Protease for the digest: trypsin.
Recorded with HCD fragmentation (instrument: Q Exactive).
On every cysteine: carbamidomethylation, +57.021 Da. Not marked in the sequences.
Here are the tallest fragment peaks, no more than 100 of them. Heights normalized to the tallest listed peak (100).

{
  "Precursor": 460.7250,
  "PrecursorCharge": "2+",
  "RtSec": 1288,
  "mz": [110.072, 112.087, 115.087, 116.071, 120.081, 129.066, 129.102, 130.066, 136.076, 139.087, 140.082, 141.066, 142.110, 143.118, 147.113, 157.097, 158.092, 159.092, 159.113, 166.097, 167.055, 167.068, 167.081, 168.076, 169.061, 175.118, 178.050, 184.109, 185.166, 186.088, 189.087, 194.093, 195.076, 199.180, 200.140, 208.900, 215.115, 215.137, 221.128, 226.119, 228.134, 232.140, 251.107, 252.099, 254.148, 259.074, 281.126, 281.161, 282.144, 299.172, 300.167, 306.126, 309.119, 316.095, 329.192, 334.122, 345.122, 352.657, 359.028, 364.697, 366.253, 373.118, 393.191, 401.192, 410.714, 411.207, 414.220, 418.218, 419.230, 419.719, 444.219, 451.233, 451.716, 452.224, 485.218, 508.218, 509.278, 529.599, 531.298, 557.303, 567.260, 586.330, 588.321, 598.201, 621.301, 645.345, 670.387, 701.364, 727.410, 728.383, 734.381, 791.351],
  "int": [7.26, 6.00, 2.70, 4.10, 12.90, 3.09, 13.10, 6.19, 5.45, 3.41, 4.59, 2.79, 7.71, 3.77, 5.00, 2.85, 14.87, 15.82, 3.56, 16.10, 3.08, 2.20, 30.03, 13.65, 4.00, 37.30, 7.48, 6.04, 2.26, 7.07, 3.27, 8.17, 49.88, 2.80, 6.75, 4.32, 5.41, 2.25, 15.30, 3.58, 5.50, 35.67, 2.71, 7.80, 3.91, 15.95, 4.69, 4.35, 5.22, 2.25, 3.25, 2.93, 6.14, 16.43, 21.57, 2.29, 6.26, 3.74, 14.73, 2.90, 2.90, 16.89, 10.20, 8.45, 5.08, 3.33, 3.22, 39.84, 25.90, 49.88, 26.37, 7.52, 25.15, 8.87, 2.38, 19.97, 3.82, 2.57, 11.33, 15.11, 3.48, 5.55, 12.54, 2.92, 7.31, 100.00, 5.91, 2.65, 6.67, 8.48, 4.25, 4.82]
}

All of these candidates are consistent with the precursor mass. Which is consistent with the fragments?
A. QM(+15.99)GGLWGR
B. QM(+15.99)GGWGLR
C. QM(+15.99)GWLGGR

A: QM(+15.99)GGLWGR. b and y ion matches: 6 for A, 4 for B and 4 for C.

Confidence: very strong, 99%
Peak identities:
112.087,R-NH3 immonium
158.092,y1-NH3+
159.092,W immonium
175.118,y1+
215.115,y2-NH3+
228.134,internal GGL
232.140,y2+
259.074,b2-NH3+
316.095,b3-NH3+
373.118,b4-NH3+
401.192,y3-NH3+
418.218,y3+
451.716,p-H2O++
485.218,b5-H2O+
531.298,y4+
588.321,y5+
645.345,y6+
728.383,y7-CH4SO+